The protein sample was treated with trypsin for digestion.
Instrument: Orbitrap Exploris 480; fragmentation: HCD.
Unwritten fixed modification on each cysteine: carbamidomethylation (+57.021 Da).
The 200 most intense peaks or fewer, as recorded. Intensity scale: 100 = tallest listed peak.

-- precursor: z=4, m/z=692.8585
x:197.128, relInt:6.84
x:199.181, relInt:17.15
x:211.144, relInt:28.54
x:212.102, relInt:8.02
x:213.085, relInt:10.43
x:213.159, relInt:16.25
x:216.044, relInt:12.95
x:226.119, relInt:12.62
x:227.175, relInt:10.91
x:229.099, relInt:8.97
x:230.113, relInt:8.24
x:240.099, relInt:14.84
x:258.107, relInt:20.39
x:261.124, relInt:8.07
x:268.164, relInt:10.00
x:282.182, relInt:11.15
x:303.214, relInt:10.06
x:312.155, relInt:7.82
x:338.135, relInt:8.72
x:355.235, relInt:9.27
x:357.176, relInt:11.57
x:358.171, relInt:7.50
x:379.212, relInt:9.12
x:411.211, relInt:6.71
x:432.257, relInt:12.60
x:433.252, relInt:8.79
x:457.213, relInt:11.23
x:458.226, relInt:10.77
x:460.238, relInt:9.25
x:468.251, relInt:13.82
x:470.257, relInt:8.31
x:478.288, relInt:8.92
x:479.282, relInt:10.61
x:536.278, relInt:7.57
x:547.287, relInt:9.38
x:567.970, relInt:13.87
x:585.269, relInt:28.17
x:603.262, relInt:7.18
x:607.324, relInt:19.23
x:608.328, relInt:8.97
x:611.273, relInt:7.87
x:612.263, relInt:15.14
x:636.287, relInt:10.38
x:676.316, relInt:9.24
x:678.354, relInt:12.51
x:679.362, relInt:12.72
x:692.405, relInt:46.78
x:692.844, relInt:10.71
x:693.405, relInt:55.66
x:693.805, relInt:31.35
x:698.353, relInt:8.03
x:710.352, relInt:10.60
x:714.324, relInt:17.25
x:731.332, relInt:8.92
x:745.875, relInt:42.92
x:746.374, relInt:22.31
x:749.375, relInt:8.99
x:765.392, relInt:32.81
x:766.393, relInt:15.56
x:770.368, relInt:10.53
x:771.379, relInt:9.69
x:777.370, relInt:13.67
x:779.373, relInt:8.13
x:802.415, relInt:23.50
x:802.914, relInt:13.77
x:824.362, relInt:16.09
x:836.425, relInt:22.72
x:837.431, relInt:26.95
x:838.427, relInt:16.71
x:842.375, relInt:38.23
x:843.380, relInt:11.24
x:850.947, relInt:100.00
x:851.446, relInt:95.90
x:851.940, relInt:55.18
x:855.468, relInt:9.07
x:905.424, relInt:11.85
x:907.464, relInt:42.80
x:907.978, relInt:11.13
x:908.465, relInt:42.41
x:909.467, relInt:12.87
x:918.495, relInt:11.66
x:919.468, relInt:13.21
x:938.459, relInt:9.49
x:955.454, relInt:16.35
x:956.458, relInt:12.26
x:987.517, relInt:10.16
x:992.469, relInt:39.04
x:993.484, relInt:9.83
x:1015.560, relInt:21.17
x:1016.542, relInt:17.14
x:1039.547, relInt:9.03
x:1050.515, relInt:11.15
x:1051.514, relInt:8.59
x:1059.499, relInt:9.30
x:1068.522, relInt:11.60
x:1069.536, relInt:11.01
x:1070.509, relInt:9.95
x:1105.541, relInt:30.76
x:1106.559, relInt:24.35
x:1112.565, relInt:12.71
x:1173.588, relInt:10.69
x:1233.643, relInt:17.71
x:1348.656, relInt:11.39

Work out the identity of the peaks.
303.214 = y2; 432.257 = y3; 547.287 = y4; 676.316 = y5; 777.370 = y6; 905.424 = y7; 992.469 = y8; 1105.541 = y9; 1233.643 = y10; 1348.656 = y11; 710.352 = y12++; 745.875 = y13++; 802.415 = y14++; 850.947 = y15++; 258.107 = b2; 585.269 = b5; 714.324 = b6; 842.375 = b7; 955.454 = b8; 1068.522 = b9; 240.099 = b2-H2O; 338.135 = b3-NH3; 824.362 = b7-H2O; 1050.515 = b9-H2O; 987.517 = b18-H2O++; 230.113 = a2; 199.181 = int. LL-CO; 211.144 = int. LP; 227.175 = int. LL; 229.099 = int. PM; 282.182 = int. PLA; 355.235 = int. QLL; 357.176 = int. VEQ; 457.213 = int. EPMV; 470.257 = int. VEQL; 698.353 = int. PMVEQL; 746.374 = y13++ M+1; 802.914 = y14++ M+1; 843.380 = b7 M+1; 851.446 = y15++ M+1; 851.940 = y15++ M+2; 956.458 = b8 M+1; 1051.514 = b9-H2O M+1

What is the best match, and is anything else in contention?
QEPMVEQLLPLAADKLSQTEDEKR
P(correct): 0.99

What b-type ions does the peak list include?
b2, b5, b6, b7, b8 and b9.

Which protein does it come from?
ATP synthase gamma chain (atpG, Q1LHK9), residues 181 to 204.